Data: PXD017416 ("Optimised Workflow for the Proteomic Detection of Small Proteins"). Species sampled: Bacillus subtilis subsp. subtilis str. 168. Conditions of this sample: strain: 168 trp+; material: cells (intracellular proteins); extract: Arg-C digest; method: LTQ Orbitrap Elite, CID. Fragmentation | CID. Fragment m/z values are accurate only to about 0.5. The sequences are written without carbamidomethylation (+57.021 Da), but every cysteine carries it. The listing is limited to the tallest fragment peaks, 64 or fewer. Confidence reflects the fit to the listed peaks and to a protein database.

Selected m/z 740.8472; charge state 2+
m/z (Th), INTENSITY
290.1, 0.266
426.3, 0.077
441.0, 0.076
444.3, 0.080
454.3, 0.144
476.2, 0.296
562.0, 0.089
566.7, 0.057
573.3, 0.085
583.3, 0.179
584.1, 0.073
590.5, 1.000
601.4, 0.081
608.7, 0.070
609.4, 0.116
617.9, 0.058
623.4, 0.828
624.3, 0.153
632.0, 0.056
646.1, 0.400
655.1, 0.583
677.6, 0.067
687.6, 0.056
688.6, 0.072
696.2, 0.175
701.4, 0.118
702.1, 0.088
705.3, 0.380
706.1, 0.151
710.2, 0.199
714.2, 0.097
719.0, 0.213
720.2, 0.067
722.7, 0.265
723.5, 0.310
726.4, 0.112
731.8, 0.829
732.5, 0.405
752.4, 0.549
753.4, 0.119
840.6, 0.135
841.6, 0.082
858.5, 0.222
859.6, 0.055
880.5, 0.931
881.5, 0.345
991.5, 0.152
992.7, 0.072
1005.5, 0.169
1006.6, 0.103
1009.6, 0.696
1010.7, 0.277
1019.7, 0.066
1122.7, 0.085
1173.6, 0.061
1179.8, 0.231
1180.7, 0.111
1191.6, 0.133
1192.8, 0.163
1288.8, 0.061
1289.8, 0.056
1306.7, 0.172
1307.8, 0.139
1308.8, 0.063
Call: ATEGLQ[Deamidated]KEFGEDR (99%)
Elemental formula: C62H97N17O25; Theoretical neutral mass: 1479.6842 Da; Cleavages seen: 11 of 12; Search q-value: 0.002; Protein match: Pyruvate dehydrogenase E1 component subunit beta (pdhB, P21882); Location: 40-52; Organism: Bacillus subtilis; Observed mass: 1479.680 Da
Peaks accounted for:
| m/z | ion |
|---|---|
| 290.1 | y2 |
| 441.0 | y7++ |
| 444.3 | a5 |
| 454.3 | b5-H2O |
| 476.2 | y4 |
| 562.0 | y9++ |
| 583.3 | b6-H2O |
| 590.5 | y10++ |
| 601.4 | b6 |
| 623.4 | y5 |
| 624.3 | y5 M+1 |
| 655.1 | y11++ |
| 705.3 | y12++ |
| 731.8 | parent-H2O++ |
| 752.4 | y6 |
| 753.4 | y6 M+1 |
| 858.5 | b8 |
| 859.6 | b8 M+1 |
| 880.5 | y7 |
| 881.5 | y7 M+1 |
| 991.5 | y8-H2O |
| 992.7 | y8-H2O M+1 |
| 1005.5 | b9 |
| 1006.6 | b9 M+1 |
| 1009.6 | y8 |
| 1010.7 | y8 M+1 |
| 1122.7 | y9 |
| 1173.6 | b11-H2O |
| 1179.8 | y10 |
| 1180.7 | y10 M+1 |
| 1191.6 | b11 |
| 1288.8 | b12-H2O |
| 1306.7 | b12 |
| 1307.8 | b12 M+1 |